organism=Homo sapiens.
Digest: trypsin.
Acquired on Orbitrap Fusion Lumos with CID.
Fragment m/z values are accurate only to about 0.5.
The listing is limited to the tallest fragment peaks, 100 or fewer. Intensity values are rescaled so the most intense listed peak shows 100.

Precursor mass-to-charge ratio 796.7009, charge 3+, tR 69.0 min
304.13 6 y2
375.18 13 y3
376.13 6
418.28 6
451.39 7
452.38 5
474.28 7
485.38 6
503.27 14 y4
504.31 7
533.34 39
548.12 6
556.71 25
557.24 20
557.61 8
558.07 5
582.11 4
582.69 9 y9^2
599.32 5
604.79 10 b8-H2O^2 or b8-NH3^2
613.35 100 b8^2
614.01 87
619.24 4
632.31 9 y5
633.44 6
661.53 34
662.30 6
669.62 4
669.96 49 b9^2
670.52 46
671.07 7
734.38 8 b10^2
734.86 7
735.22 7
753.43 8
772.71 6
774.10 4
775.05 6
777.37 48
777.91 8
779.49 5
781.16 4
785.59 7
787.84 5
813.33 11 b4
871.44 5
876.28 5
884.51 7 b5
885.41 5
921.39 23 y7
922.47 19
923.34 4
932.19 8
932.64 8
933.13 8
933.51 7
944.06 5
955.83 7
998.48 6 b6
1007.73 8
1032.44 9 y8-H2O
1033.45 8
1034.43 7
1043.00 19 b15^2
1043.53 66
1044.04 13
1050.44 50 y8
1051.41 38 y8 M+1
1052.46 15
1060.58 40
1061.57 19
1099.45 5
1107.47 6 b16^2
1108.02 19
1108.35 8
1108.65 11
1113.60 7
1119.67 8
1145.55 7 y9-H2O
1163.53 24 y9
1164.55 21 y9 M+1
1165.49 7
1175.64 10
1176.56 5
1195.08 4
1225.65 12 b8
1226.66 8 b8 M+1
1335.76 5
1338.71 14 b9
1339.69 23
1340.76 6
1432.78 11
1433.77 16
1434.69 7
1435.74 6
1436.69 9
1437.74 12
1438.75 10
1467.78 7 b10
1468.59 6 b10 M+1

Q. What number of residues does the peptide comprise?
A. 17 residues in total.

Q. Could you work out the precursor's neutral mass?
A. Taking the proton mass 1.00728 off the m/z and then multiplying by 3 gives 2387.081 Da.

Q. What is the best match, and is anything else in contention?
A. (+304.21)-YSEEANNLIEEC(+57.02)EQAER
Assignment confidence: near certain, 99%